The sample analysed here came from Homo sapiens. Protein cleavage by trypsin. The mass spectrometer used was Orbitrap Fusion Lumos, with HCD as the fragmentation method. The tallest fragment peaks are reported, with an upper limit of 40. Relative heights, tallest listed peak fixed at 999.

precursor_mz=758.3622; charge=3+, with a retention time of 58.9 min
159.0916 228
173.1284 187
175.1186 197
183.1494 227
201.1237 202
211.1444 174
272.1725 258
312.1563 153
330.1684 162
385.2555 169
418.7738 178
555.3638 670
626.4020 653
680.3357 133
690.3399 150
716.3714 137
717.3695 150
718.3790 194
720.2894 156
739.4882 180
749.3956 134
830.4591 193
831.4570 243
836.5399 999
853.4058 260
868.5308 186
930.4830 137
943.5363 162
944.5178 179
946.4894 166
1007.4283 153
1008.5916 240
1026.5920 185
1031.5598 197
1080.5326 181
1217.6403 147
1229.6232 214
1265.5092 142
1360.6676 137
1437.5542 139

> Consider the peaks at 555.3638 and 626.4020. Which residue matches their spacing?
The observed gap, 71.0382, agrees with the residue mass of alanine (A), 71.0371.

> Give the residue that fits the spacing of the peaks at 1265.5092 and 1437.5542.
The gap comes to 172.0450. The residue that fits is aspartate (D) with carbamidomethylation, residue mass 172.0484.

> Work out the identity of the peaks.
175.1186	y1
272.1725	y2
385.2555	y3
555.3638	y5
626.4020	y6
739.4882	y7
836.5399	y8
418.7738	y8 2+
1008.5916	y9
720.2894	b6
1007.4283	b8
1265.5092	b10
1437.5542	b11
183.1494	int PL-CO
211.1444	int PL
159.0916	immonium W

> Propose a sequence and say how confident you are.
SPNEEYTWEED(+57.02)PLAGIIPR (prob. 85%)

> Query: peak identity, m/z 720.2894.
Peak m/z 720.2894 -> b6: the first 6 residues (SPNEEY), charge 1+.

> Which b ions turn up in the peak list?
b6, b8, b10 and b11.

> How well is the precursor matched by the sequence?
The expected m/z is 758.3622, making the error 0.0 ppm.

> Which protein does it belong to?
Kinesin-like protein KIF11 (KIF11, P52732), residues 120 to 138.